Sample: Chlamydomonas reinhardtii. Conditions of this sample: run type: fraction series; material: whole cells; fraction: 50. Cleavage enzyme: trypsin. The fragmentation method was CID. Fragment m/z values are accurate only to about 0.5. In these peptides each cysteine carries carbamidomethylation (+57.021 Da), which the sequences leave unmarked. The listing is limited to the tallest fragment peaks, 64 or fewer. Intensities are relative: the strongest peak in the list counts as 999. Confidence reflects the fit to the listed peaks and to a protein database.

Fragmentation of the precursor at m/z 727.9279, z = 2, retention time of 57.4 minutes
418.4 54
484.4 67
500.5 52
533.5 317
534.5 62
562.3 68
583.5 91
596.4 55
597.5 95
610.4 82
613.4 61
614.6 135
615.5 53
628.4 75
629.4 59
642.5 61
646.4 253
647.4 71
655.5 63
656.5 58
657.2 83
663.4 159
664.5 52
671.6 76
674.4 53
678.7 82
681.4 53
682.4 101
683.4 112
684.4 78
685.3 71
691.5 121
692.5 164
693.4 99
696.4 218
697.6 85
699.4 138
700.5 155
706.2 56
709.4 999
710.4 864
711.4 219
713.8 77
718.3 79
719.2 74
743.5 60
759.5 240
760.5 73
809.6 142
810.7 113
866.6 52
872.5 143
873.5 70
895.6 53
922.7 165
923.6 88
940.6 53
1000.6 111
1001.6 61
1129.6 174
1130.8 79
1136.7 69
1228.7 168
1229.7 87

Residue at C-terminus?
Lysine [K].

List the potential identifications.
LLVEQLLIDVDGK
Chance of being right: 99%

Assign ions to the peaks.
418.4 → y4
533.5 → y5
534.5 → y5 isotope
583.5 → b5
628.4 → y6-H2O
646.4 → y6
647.4 → y6 isotope
696.4 → b6
697.6 → b6 isotope
759.5 → y7
760.5 → y7 isotope
809.6 → b7
872.5 → y8
873.5 → y8 isotope
922.7 → b8
923.6 → b8 isotope
1000.6 → y9
1001.6 → y9 isotope
1129.6 → y10
1130.8 → y10 isotope
1136.7 → b10
1228.7 → y11
1229.7 → y11 isotope

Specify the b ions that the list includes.
b5, b6, b7, b8 and b10.

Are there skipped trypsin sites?
No.

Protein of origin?
Vesicle-fusing ATPase (CHLRE_10g461250v5, A8I175), residues 139 to 151.

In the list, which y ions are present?
y4, y5, y6, y7, y8, y9, y10 and y11.